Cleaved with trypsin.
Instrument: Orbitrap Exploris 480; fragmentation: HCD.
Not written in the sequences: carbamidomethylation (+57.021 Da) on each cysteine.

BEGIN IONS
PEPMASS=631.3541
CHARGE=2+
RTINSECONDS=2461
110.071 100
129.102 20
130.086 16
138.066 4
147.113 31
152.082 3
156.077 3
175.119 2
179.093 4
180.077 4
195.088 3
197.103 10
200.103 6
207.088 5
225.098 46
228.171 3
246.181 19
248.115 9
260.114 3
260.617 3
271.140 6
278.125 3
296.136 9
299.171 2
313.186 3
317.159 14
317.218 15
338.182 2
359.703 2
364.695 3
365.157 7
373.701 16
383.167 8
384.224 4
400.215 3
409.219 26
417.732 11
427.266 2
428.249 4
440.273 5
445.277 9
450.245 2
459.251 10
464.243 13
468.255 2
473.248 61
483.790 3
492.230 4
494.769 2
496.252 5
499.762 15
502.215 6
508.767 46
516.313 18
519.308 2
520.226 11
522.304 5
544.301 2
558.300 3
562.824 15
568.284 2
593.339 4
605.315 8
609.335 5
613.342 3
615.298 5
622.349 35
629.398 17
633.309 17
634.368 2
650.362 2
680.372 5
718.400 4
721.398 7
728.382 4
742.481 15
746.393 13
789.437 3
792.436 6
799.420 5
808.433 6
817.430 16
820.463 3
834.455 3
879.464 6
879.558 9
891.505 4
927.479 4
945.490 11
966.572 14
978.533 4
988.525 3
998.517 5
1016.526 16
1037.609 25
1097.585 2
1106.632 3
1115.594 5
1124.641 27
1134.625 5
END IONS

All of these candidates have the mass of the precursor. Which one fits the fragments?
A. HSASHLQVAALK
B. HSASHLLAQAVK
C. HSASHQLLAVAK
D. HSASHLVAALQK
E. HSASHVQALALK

Which one? B, HSASHLLAQAVK. Per candidate, the matched b and y ions number 19 for A, 30 for B, 19 for C, 19 for D and 16 for E.

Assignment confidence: high, 99%
What each peak is: 110.071 immonium H | 473.248 b9^2 | 225.098 b2 | 508.767 b10^2 | 622.349 precursor-H2O^2 | 147.113 y1 | 1124.641 y11 | 409.219 b8^2 | 1037.609 y10 | 129.102 y1-H2O | 246.181 y2 | 516.313 y5 | 633.309 b6 | 629.398 y6 | 1016.526 b10 | 130.086 y1-NH3 | 817.430 b8 | 373.701 b7^2 | 742.481 y7 | 562.824 y11^2 | 317.218 y3 | 499.762 b10-H2O^2 | 317.159 b6^2 | 966.572 y9 | 746.393 b7 | 464.243 b9-H2O^2 | 520.226 b5 | 945.490 b9 | 197.103 a2 | 296.136 b3 | 445.277 y4 | 383.167 b4 | 605.315 a6 | 365.157 b4-H2O | 200.103 AQ internal | 271.140 AQA internal | 502.215 b5-H2O | 998.517 b10-H2O | 615.298 b6-H2O | 1115.594 b11 | 799.420 b8-H2O | 440.273 y8^2 | 207.088 b2-H2O | 492.230 a5 | 728.382 b7-H2O | 927.479 b9-H2O | 428.249 y4-NH3 | 384.224 LAQA internal | 718.400 a7 | 988.525 a10 | 278.125 b3-H2O | 558.300 b11^2 | 400.215 b8-H2O^2 | 228.171 y2-H2O | 313.186 LAQ internal | 364.695 b7-H2O^2 | 1106.632 y11-H2O | 483.790 y9^2 | 789.437 a8 | 338.182 SHL internal | 427.266 y4-H2O | 519.308 y10^2 | 299.171 QAV internal | 1097.585 b11-H2O